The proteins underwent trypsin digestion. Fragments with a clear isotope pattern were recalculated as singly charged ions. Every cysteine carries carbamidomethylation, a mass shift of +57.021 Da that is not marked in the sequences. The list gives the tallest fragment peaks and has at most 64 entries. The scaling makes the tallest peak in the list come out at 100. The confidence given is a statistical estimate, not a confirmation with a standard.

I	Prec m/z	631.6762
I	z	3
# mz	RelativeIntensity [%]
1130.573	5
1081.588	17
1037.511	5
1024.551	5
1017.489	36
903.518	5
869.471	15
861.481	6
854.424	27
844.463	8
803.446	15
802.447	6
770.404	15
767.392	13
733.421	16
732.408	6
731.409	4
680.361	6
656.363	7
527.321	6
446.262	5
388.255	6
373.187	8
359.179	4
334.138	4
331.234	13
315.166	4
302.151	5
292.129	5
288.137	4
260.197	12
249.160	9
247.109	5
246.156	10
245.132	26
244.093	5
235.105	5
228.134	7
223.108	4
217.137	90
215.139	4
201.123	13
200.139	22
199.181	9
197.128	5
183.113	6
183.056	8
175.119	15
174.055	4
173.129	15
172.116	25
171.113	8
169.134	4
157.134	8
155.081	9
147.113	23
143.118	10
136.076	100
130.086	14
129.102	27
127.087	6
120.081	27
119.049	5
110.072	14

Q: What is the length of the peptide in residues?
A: A total of 17 residues.

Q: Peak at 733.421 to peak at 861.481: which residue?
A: Between the peaks lies a gap of 128.060, matching glutamine (Q), for which the residue mass is 128.059.

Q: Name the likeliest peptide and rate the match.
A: KGEIVENVYQTPFGALK
Confidence: secure

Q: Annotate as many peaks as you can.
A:
  147.113 y1
  260.197 y2
  331.234 y3
  388.255 y4
  733.421 y7
  861.481 y8
  1024.551 y9
  315.166 b3
  527.321 b5
  656.363 b6
  770.404 b7
  869.471 b8
  129.102 y1-H2O
  130.086 y1-NH3
  844.463 y8-NH3
  302.151 PFG internal
  373.187 PFGA internal
  120.081 Imm-F
  136.076 Imm-Y

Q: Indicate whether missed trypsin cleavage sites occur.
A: No cut occurred after K1, so the count is 1.

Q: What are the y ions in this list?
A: y1, y2, y3, y4, y7, y8 and y9.

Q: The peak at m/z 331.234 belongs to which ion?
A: The peak at m/z 331.234 is assigned to y3, which represents the last 3 residues (ALK), charge 1+.

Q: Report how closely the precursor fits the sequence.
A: Taking 631.6754 as the calculated m/z, the error equals +1.3 ppm.